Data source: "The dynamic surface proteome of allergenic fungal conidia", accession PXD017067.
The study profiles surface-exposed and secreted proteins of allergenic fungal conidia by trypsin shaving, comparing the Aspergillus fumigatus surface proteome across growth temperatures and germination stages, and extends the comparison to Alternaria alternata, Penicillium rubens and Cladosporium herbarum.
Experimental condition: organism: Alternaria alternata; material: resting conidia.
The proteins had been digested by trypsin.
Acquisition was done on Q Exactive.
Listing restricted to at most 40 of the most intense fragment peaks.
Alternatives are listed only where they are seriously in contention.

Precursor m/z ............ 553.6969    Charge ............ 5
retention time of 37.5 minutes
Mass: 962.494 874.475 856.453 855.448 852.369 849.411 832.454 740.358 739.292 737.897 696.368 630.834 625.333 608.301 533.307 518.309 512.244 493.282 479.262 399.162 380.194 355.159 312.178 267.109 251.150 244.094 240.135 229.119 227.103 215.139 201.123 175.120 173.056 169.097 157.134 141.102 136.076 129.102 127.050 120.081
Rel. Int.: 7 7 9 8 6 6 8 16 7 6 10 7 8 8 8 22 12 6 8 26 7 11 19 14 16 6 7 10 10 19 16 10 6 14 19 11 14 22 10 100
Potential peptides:
1. LGQKKLEASKPEPAADTFLDLLHEN, probability 90%
Backbone bonds with an ion: 6 of 24
Protein: 60S ribosomal protein (AA0117_g3753, A0A177DWF9)
Neutral mass: 2763.448 Da
Order not shown by the fragments: L1-A14, A15-D16, T17-L19, H23-N25
Fragment ions: 399.16 (y(3)+); 512.24 (y(4)+); 625.33 (y(5)+); 740.36 (y(6)+); 493.28 (b(14)+++); 832.45 (b(16)++); 244.09 (y(2)-H2O+); 608.30 (y(5)-NH3+); 874.48 (b(17)-NH3++); 240.14 (int(PAA)); 355.16 (int(PAAD)); 380.19 (int(LHE)); 479.26 (int(DLLH)); 120.08 (F immonium)